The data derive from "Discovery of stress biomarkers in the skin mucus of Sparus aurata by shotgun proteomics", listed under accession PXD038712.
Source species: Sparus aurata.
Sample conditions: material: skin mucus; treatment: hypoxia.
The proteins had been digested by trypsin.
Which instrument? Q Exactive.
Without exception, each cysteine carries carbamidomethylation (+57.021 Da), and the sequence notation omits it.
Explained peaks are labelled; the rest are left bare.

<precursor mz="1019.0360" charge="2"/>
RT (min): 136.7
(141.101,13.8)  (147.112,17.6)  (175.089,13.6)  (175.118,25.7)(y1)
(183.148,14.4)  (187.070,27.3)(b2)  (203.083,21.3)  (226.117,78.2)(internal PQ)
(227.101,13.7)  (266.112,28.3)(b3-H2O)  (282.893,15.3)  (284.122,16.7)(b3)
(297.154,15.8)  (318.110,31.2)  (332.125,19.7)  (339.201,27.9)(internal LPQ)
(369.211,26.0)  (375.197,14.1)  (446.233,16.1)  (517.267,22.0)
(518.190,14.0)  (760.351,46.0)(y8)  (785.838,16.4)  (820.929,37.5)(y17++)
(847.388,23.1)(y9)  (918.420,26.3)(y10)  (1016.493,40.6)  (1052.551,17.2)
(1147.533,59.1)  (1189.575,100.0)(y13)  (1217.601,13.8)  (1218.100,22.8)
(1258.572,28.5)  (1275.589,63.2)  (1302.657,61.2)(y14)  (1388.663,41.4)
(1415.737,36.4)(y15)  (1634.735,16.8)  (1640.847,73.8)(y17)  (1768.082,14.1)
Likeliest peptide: EGPLPQILGLTASPGTGGESR
Conf.: confident
Other candidates: -
Modified residues: none
Precursor error: +1.8 ppm
Explained intensity: 50%
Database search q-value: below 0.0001
Organism: Sparus aurata
Measured neutral mass: 2036.057 Da